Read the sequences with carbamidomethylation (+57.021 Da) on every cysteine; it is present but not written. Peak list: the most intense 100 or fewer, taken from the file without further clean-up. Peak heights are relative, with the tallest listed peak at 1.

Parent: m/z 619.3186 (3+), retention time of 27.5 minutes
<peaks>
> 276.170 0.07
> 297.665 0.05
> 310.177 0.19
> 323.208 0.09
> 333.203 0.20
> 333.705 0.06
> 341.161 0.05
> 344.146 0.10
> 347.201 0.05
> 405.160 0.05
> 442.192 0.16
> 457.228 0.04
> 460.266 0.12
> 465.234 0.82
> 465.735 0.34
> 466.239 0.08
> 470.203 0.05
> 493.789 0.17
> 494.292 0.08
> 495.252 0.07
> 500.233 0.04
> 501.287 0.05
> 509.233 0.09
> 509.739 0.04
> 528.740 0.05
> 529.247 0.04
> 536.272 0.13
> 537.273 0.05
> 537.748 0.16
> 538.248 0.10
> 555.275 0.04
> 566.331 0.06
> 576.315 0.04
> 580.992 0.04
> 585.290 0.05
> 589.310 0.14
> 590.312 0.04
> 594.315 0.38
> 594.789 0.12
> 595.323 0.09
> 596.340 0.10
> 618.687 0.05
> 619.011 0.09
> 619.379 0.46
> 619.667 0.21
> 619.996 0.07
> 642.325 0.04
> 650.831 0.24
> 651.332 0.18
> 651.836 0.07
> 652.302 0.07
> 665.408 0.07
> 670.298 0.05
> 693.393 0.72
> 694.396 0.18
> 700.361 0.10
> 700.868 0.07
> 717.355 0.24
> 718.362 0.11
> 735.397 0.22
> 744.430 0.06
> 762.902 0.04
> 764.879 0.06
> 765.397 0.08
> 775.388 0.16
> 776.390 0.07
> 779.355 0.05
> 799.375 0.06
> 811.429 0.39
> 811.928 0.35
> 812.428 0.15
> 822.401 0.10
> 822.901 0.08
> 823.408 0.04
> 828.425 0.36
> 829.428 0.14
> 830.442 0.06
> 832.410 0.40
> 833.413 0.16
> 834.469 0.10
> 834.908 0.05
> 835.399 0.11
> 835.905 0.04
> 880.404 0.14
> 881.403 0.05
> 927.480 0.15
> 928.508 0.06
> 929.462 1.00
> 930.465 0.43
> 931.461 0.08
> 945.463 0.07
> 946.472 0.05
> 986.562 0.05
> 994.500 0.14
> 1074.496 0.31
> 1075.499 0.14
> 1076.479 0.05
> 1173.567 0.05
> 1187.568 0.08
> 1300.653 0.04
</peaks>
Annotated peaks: 460.27 y3, 589.31 y4, 775.39 y5, 832.41 y6, 929.46 y7, 465.23 y7++, 762.90 y13++, 811.43 y14++, 828.43 b8, 323.21 internal PPK, 341.16 internal PGW, 470.20 internal PGWE, 495.25 internal PPKGD, 596.34 internal PKGDVV, 465.74 y7++ 13C, 466.24 y7++ 13C2, 590.31 y4 13C, 776.39 y5 13C, 811.93 y14++ 13C, 812.43 y14++ 13C2, 829.43 b8 13C, 833.41 y6 13C, 930.47 y7 13C, 931.46 y7 13C2
Putative peptide: AYPPKGDVVPGWEWVR
Match confidence: very strong, 99%
Modified residues: none; Intensity explained: 40%; Measured neutral mass: 1854.934 Da; Residues the ladder does not order: A1-Y2, P4-V8, W14-R16
Likely co-fragmented peptide: KFPQTDIDEVILGHTNEPEYK (4+), giving 276.17 b2, 310.18 y2, 536.27 y4, 717.36 b6, 779.36 y6, 830.44 b7, 880.40 y7, 945.46 b8, 1187.57 y10, 1300.65 y11

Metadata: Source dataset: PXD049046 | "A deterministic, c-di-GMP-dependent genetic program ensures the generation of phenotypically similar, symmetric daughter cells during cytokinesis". Organism of origin: Myxococcus xanthus. Sample details: material: cells; treatment: biotin 100 µM and cephalexin 35 µg/ml; time: 4 h; medium: 1% CTT liquid medium; extract: streptavidin enrichment of biotinylated proteins, on-bead tryptic digest. The protein sample was treated with trypsin for digestion. The mass spectrometer used was Orbitrap Exploris 480, with HCD as the fragmentation method.